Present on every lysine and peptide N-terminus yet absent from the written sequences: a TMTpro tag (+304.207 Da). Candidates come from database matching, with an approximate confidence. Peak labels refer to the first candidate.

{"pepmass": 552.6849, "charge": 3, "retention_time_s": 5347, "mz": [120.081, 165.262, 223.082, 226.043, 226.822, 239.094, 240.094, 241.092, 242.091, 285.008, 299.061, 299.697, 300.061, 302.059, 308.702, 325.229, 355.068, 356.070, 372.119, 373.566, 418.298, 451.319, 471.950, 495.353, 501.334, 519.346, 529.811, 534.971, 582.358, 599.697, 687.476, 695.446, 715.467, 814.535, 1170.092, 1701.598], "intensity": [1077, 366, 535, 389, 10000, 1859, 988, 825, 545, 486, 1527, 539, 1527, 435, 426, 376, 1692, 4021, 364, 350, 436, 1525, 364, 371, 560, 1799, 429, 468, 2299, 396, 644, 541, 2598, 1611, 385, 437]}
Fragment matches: 451.319 = y1, 582.358 = y2, 695.446 = y3, 418.298 = b1, 519.346 = b2, 715.467 = b4, 814.535 = b5, 501.334 = b2-H2O, 687.476 = a4, 120.081 = imm F
Proposed peptides:
* ITPVVFIMK - 99%
Modified residues: only the fixed ones
Calculated mass: 1655.0341 Da
Explained intensity: 30%
Order not fixed by the main ion series: P3-V4

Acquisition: Digestion was done with trypsin. Analysis was carried out on Orbitrap Fusion Lumos.